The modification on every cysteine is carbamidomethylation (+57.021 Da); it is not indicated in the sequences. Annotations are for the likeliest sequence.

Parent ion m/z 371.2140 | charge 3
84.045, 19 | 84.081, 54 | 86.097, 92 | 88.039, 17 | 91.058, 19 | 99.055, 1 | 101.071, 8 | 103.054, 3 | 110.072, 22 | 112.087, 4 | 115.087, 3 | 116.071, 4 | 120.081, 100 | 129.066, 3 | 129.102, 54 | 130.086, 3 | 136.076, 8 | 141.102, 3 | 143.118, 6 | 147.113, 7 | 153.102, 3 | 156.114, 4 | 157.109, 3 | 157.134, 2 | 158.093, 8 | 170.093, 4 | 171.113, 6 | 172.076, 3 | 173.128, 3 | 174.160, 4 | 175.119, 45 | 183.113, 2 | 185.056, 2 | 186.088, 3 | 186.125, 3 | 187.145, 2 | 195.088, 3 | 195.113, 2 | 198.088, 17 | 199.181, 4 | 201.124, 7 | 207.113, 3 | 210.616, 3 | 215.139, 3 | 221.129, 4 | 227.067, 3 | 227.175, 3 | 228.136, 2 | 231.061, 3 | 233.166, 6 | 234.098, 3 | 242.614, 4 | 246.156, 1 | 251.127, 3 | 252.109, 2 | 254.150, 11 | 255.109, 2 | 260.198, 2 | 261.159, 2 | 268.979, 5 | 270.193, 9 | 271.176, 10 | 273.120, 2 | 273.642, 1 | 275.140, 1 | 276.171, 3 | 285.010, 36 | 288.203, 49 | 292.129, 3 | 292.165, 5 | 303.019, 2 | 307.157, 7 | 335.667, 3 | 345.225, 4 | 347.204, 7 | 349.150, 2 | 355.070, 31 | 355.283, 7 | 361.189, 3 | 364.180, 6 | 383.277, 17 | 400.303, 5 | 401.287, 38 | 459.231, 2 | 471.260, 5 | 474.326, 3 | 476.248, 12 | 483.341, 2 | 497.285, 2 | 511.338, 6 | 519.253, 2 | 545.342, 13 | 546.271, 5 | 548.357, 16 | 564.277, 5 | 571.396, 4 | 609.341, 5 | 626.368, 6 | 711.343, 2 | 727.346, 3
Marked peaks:
| m/z | ion |
|---|---|
| 175.119 | y1+ |
| 288.203 | y2+ |
| 401.287 | y3+ |
| 548.357 | y4+ |
| 292.165 | b2+ |
| 210.616 | b3++ |
| 564.277 | b5+ |
| 711.343 | b6+ |
| 157.109 | y1-H2O+ |
| 158.093 | y1-NH3+ |
| 270.193 | y2-H2O+ |
| 271.176 | y2-NH3+ |
| 383.277 | y3-H2O+ |
| 275.140 | b2-NH3+ |
| 459.231 | b4-H2O+ |
| 546.271 | b5-H2O+ |
| 186.088 | int(QG) |
| 199.181 | int(IL-CO) |
| 227.175 | int(IL) |
| 233.166 | int(FI-CO) |
| 255.109 | int(QGS-H2O) |
| 261.159 | int(FI) |
| 273.120 | int(QGS) |
| 292.129 | int(YQ) |
| 349.150 | int(YQG) |
| 84.045 | immonium Q-NH3 |
| 84.081 | immonium K-NH3 |
| 86.097 | immonium L/I |
| 101.071 | immonium Q |
| 112.087 | immonium R-NH3 |
| 120.081 | immonium F |
| 136.076 | immonium Y |
Candidate sequences:
  KYQGSFILR (prob. 0.99)
Modifications: none
Molecular formula: C52H82N14O13
Share of listed intensity explained: 55%
Observed mass: 1110.620 Da
Stretches of unproven order: K1-Y2, G4-S5

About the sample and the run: Digestion was done with trypsin. The instrument was Q Exactive.